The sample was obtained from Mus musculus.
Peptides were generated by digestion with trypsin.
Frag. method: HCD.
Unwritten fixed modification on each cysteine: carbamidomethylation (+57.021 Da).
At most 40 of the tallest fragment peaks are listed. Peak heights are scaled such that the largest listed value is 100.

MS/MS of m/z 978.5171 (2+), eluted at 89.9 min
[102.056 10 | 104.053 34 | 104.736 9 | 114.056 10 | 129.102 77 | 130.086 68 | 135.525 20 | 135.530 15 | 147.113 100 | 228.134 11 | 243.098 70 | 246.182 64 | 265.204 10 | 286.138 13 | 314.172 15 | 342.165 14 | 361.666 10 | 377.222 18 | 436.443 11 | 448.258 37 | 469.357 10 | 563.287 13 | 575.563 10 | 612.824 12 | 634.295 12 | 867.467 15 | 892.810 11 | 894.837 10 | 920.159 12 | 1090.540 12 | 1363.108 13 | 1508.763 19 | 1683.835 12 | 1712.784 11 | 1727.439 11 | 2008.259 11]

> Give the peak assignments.
147.113 y1 +K | 246.182 y2 +V | 377.222 y3 +M | 448.258 y4 +A | 563.287 y5 +D | 114.056 b1 +(+42.01)-A | 243.098 b2 +E | 342.165 b3 +V | 867.467 b7 | 1508.763 b13 | 129.102 y1-H2O | 130.086 y1-NH3 | 314.172 a3 | 228.134 int. VQ | 286.138 int. AVD | 102.056 immonium E | 104.053 immonium M

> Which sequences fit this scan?
1. (+42.01)-AEVQQLRVQEAVDAMVK (99%)

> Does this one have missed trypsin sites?
After R7; 1 in total.

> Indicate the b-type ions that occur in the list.
b1, b2, b3, b7 and b13.